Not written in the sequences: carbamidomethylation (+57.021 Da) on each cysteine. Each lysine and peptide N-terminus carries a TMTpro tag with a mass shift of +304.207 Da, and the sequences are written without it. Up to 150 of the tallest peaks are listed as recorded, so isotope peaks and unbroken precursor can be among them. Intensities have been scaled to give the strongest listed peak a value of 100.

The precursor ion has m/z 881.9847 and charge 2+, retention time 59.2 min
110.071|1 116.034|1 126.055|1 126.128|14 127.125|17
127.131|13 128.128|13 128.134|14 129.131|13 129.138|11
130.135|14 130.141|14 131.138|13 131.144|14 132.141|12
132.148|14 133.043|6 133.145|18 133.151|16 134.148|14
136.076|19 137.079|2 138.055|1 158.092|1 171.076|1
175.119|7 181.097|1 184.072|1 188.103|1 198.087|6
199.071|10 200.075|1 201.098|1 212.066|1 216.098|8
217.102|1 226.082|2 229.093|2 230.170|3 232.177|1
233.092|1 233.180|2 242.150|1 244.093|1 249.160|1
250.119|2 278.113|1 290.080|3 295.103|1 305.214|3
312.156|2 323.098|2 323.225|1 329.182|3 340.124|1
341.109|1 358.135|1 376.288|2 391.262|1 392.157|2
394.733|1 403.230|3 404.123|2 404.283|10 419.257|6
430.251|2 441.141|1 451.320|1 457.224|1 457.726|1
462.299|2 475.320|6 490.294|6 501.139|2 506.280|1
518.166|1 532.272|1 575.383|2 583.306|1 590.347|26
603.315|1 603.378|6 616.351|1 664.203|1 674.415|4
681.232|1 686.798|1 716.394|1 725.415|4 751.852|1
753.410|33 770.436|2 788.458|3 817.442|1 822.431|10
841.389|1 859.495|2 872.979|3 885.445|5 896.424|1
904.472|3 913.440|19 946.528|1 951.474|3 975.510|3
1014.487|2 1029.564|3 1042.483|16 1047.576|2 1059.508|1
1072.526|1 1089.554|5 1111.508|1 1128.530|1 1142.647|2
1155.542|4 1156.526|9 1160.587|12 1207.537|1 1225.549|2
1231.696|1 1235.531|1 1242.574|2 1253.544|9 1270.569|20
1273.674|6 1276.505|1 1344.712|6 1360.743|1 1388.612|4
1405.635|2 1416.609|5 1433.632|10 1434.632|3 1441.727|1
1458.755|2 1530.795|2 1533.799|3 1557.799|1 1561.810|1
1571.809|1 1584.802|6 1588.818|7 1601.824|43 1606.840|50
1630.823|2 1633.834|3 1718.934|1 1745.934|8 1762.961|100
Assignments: 175.119 [y1 +R] | 403.230 [y3 +VE] | 532.272 [y4 +E] | 603.315 [y5 +A] | 716.394 [y6 +L] | 817.442 [y7 +T] | 904.472 [y8 +S] | 975.510 [y9 +A] | 1089.554 [y10 +N] | 1160.587 [y11 +A] | 1273.674 [y12 +I] | 1344.712 [y13 +A] | 419.257 [b1 +N] | 490.294 [b2 +A] | 603.378 [b3 +I] | 674.415 [b4 +A] | 788.458 [b5 +N] | 859.495 [b6 +A] | 946.528 [b7 +S] | 1047.576 [b8 +T] | 1231.696 [b10 +LA] | 1360.743 [b11 +E] | 158.092 [y1-NH3] | 1072.526 [y10-NH3] | 1029.564 [b8-H2O] | 1142.647 [b9-H2O] | 1571.809 [b13-NH3] | 391.262 [a1] | 462.299 [a2] | 575.383 [a3] | 872.979 [p-H2O²⁺] | 1762.961 [p] | 305.214 [cleaved tag] | 126.128 [tag reporter] | 127.125 [tag reporter] | 127.131 [tag reporter] | 128.128 [tag reporter] | 128.134 [tag reporter] | 129.131 [tag reporter] | 129.138 [tag reporter] | 130.135 [tag reporter] | 130.141 [tag reporter] | 131.138 [tag reporter] | 131.144 [tag reporter] | 132.141 [tag reporter] | 132.148 [tag reporter] | 133.145 [tag reporter] | 133.151 [tag reporter] | 134.148 [tag reporter]
Match: NAIANASTLAEVER [99%]
Mods: only the fixed ones | Calculated mass: 1761.9546 Da | Precursor mass error: +0.2 ppm | Explained intensity: 48% | Bonds covered: 12 of 13 | From protein: Small nuclear ribonucleoprotein polypeptide A' (Snrpa1, A0A8I6AMZ5) | Protein positions: 210-223 | Precursor neutral mass: 1761.955 Da

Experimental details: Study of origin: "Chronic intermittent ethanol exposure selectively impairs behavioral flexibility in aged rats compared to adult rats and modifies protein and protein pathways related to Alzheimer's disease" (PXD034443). Organism(s): Rattus norvegicus. Conditions of this sample: material: hippocampus; time: young adult (8 weeks old at start); tmt mix: ethanol gavage and water gavage rats; fraction: 19. Digestion: trypsin. Acquisition instrument: Q Exactive HF.